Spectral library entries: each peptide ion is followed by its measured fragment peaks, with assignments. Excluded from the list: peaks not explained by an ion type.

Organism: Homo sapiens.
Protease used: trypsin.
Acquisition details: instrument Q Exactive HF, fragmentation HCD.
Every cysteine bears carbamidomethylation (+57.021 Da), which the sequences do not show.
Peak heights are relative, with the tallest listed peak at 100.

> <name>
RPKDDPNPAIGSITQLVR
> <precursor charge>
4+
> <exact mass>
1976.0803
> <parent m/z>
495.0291
#m/z,Intensität,Zuordnung
158.092,26,y(1)-17
175.119,72,y(1)
274.187,32,y(2)
387.271,56,y(3)
403.693,30,b(7)-17(2+)
412.206,31,b(7)(2+)
487.737,23,b(9)-17(2+)
498.302,18,y(4)-17
515.328,62,y(4)
552.795,24,b(10)(2+)
581.300,16,b(11)(2+)
612.307,22,b(5)
615.812,20,b(12)-18(2+)
616.377,100,y(5)
624.817,22,b(12)(2+)
823.403,14,b(7)
873.509,14,y(8)
Conf.: 99%

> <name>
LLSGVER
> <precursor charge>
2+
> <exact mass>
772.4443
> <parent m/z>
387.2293
#m/z,Intensität,Zuordnung
158.092,7,y(1)-17
175.119,45,y(1)
199.180,54,a(2)
227.175,14,b(2)
240.134,10,internal LSG-18
244.129,4,internal SGV
258.145,12,internal LSG
287.135,5,y(2)-17
373.173,2,internal SGVE
460.251,9,y(4)
529.273,2,y(5)-18
530.256,5,y(5)-17
547.283,100,y(5)
642.357,3,y(6)-18
660.367,19,y(6)
Conf.: 98%

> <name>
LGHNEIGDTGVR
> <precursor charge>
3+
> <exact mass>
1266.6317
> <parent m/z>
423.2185
#m/z,Intensität,Zuordnung
158.093,9,y(1)-17
175.119,42,y(1)
216.632,6,y(4)(2+)
256.093,3,internal GDT-18
257.162,5,y(2)-17
265.140,7,y(5)-18(2+)
274.104,3,internal GDT
274.187,10,y(2)
276.132,12,b(5)(2+)
293.651,7,y(6)-18(2+)
308.172,16,b(3)
309.130,6,internal GHN
314.183,5,y(3)-17
331.209,47,y(3)
363.141,4,internal HNE-18
381.151,8,internal HNE
414.245,3,y(4)-18
415.229,6,y(4)-17
432.256,100,y(4)
438.173,18,internal GHNE
523.262,16,a(5)
529.273,4,y(5)-18
533.247,10,b(5)-18
534.228,8,b(5)-17
547.283,26,y(5)
551.257,66,b(5)
586.294,23,y(6)-18
604.305,100,y(6)
664.342,5,b(6)
717.385,5,y(7)
960.473,3,y(9)
Conf.: 99%

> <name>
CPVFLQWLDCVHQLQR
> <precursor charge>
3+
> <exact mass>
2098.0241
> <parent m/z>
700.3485
#m/z,Intensität,Zuordnung
120.081,100,F immonium
133.043,20,a(1)
159.092,42,W immonium
175.119,22,y(1)
230.096,9,a(2)
258.091,11,b(2)
303.177,12,y(2)
341.192,9,y(5)(2+)
344.195,6,internal PVF
357.159,55,b(3)
389.218,10,internal FLQ
416.260,15,y(3)
428.229,6,internal LQW
476.233,6,a(4)
504.226,10,b(4)
528.255,8,y(8)(2+)
544.320,21,y(4)
575.295,7,internal FLQW
584.795,6,y(9)(2+)
677.839,19,y(10)(2+)
681.379,41,y(5)
694.677,9,precursor-17(3+)
732.864,17,y(11)-18(2+)
733.355,32,y(11)-17(2+)
741.865,6,y(11)(2+)
742.366,9,y(11)(2+) iso1
745.367,8,b(6)
780.447,10,y(6)
798.411,13,y(12)(2+)
871.946,12,y(13)(2+)
872.448,17,y(13)(2+) iso1
940.478,21,y(7)
1055.505,36,y(8)
1168.592,19,y(9)
1354.666,15,y(10)
Conf.: 99%